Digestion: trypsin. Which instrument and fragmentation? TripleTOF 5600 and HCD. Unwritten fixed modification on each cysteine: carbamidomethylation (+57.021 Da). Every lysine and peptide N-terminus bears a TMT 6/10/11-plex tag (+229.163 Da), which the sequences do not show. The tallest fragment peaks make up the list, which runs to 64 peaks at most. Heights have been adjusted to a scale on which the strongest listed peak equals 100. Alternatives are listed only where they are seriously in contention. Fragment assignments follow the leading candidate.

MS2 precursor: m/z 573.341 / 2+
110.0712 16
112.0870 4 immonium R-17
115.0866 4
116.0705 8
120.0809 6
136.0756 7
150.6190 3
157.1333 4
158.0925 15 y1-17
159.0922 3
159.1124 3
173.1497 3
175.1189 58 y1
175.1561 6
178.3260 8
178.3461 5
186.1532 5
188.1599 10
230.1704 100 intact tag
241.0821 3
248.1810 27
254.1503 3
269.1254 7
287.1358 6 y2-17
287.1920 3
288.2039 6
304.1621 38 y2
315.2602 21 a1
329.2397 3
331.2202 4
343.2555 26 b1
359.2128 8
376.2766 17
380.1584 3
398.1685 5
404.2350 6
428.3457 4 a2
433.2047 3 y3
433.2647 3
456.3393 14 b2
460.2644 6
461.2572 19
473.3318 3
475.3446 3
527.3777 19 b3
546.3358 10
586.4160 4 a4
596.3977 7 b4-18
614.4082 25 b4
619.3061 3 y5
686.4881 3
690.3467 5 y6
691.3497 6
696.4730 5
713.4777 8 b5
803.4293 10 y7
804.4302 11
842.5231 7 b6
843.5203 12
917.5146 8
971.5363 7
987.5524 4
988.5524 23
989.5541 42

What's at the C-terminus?
R, that is, arginine.

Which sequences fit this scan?
LLASVEER (confident)

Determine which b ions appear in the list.
b1, b2, b3, b4, b5 and b6.

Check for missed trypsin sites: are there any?
It has none.